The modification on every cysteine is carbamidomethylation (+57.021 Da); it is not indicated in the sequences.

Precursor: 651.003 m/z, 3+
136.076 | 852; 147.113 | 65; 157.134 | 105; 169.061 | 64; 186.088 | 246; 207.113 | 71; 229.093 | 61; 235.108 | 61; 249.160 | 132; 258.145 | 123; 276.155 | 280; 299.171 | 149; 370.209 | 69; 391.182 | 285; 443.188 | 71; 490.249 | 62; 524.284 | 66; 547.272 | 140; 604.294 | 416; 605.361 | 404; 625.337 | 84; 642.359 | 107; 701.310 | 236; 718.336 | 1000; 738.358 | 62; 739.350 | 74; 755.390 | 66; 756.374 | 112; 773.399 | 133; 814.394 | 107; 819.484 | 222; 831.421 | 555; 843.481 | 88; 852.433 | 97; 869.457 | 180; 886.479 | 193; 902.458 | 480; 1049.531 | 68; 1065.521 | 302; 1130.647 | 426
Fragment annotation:
- 136.076: imm(Y)
- 147.113: y1
- 169.061: b2-NH3
- 186.088: b2
- 207.113: int(YA-CO)
- 229.093: int(NGG)
- 235.108: int(YA)
- 258.145: y2-H2O
- 276.155: y2
- 299.171: b3
- 370.209: b4
- 391.182: y3
- 490.249: y4
- 524.284: b5-NH3
- 547.272: y5
- 604.294: y6
- 625.337: b6-NH3
- 642.359: b6
- 701.310: y7-NH3
- 718.336: y7
- 755.390: b7-H2O
- 756.374: b7-NH3
- 773.399: b7
- 814.394: y8-NH3
- 831.421: y8
- 869.457: b8-NH3
- 886.479: b8
- 902.458: y9
- 1065.521: y10
Best candidate: ANLAK[+43.0058]TMLYAINGGVDEK
Confidence: fairly confident, 90%
Other candidates: none
Elemental formula: C84H139N23O28S
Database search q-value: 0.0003
Neutral mass: 1949.987 Da
Stretches of unproven order: A1-N2, K5-T6

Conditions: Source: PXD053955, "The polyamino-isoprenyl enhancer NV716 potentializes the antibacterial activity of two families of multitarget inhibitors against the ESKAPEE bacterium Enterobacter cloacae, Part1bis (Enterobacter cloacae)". Sample origin: Enterobacter cloacae. Recorded for this sample: strain: ATCC 23355; material: cell lysate; extract: streptavidin enrichment of click-labelled proteins. Proteins were subjected to digestion with trypsin. Acquisition was done on Q Exactive Plus. These are deconvoluted peaks, so an ion of higher charge, the precursor included, can appear at its 1+ m/z.